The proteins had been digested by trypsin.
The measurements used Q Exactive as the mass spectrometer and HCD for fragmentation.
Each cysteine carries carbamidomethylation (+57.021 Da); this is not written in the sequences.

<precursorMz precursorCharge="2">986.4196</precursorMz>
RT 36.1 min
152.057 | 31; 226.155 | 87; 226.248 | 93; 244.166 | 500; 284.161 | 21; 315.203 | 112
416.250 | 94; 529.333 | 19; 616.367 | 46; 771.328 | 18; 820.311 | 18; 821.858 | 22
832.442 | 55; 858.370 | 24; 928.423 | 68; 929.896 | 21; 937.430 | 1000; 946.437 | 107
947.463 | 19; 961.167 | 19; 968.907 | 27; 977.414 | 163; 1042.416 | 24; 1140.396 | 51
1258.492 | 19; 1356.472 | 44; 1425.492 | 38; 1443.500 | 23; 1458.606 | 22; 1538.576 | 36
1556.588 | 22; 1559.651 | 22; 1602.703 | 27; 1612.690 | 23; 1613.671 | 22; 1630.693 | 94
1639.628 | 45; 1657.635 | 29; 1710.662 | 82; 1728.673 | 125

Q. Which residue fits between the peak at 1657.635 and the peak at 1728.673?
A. Observed difference: 71.038. Matching residue: alanine (A). Residue mass: 71.037.

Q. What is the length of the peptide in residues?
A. Peptide length = 18 residues.

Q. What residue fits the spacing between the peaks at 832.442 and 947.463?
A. The interval measures 115.021 and matches aspartate (D), residue mass 115.027.

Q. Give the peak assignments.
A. 226.16: y2-H2O, 244.17: y2, 315.20: y3, 416.25: y4, 529.33: y5, 616.37: y6, 820.31: b15-H2O(2+), 821.86: y15(2+), 832.44: y8, 858.37: b8, 929.90: y17(2+), 937.43: prec-H3PO4(2+), 947.46: y9, 977.41: prec-H2O(2+), 1042.42: b10-H3PO4, 1140.40: b10, 1258.49: b12-H3PO4, 1356.47: b12, 1425.49: b13-H2O, 1443.50: b13, 1458.61: b14-H3PO4, 1538.58: b14-H2O, 1556.59: b14, 1559.65: b15-H3PO4, 1630.69: b16-H3PO4, 1639.63: b15-H2O, 1657.64: b15, 1710.66: b16-H2O, 1728.67: b16

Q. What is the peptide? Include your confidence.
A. [Acetyl]-ASENNGSRS[Phospho]DSESITAPK (90%); or [Acetyl]-ASENNGS[Phospho]RSDSESITAPK (5%)
The fragments leave the site open.

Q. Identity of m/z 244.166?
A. m/z 244.166 represents y2, namely the last 2 residues (PK), charge 1+.

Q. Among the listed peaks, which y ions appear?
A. y2, y3, y4, y5, y6, y8, y9, y15 and y17.

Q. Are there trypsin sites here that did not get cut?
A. 1 missed, following R8.

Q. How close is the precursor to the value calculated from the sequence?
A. The mass error is +1.4 ppm, as the calculated m/z is 986.4182.